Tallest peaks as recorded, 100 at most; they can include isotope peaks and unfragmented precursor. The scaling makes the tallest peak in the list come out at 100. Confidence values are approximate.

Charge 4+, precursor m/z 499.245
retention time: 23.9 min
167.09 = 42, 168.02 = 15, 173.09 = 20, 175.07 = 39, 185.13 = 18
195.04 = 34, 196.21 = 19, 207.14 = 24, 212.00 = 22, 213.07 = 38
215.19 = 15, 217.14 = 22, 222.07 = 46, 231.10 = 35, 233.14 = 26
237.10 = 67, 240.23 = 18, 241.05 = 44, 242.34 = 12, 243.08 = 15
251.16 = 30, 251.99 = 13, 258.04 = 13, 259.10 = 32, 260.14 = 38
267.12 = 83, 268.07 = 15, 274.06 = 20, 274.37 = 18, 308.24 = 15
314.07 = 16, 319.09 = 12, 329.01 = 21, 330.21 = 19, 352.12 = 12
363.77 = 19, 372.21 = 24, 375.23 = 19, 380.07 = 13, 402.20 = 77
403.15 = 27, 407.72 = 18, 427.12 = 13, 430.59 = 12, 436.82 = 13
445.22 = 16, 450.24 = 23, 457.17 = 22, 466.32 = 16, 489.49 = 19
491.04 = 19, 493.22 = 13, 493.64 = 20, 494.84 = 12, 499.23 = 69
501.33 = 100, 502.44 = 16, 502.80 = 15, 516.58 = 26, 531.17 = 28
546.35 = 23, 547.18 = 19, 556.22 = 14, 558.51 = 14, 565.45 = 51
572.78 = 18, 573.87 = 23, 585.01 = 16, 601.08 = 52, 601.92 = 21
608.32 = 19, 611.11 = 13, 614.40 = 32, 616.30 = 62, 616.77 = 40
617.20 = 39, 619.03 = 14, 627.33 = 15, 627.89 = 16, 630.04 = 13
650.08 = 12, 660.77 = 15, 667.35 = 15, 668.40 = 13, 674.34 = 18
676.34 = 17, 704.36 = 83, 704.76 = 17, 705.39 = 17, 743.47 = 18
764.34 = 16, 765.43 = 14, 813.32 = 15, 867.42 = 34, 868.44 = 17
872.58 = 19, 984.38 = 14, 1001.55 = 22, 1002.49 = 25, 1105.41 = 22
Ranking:
1. QEEEMM[+15.9949]AKEEELVKVR 0.95
PTMs: oxidation on M6
Elemental formula: C82H140N22O31S2
Calculated monoisotopic mass: 1992.9496 Da
Bond coverage: 12 of 15
Protein match: Myosin-9 (MYH9, P35579)
Protein's organism: Homo sapiens
Measured neutral mass: 1992.951 Da
Order not fixed by the main ion series: Q1-E2, E3-M5
Interpreted peaks:
| m/z | ion |
|---|---|
| 175.07 | y1 |
| 274.06 | y2 |
| 402.20 | y3 |
| 501.33 | y4 |
| 251.16 | y4²⁺ |
| 614.40 | y5 |
| 743.47 | y6 |
| 872.58 | y7 |
| 1001.55 | y8 |
| 565.45 | y9²⁺ |
| 601.08 | y10²⁺ |
| 674.34 | y11²⁺ |
| 258.04 | b2 |
| 403.15 | y3 iso1 |
| 502.44 | y4 iso1 |

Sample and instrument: The analysed material came from Homo sapiens. Proteolysis was carried out with trypsin. Fragmentation: HCD; instrument: Orbitrap Fusion Lumos. Low-resolution MS/MS; allow 0.5 m/z on fragment masses.